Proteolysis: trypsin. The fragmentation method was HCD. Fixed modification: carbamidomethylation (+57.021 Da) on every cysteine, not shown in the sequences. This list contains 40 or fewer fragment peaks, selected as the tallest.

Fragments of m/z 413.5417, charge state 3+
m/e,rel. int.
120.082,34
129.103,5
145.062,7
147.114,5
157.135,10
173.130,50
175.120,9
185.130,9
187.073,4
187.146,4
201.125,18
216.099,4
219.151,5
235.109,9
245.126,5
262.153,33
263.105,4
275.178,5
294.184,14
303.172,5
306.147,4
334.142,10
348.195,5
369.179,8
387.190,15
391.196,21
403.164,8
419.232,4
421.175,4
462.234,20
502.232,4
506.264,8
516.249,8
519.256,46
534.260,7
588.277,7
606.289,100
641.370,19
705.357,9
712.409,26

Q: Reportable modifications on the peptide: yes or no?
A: None to report.

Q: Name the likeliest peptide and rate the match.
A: {"SIADFVSGAESR": "99%"}

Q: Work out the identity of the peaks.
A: 175.120: y1 | 262.153: y2 | 391.196: y3 | 462.234: y4 | 519.256: y5 | 606.289: y6 | 705.357: y7 | 201.125: b2 | 387.190: b4 | 534.260: b5 | 245.126: y2-NH3 | 502.232: y5-NH3 | 588.277: y6-H2O | 369.179: b4-H2O | 516.249: b5-H2O | 173.130: a2 | 506.264: a5 | 145.062: int. SG | 157.135: int. IA-CO | 185.130: int. IA | 187.073: int. AD | 216.099: int. SGA | 235.109: int. DF-CO | 263.105: int. DF | 334.142: int. ADF | 120.082: F immonium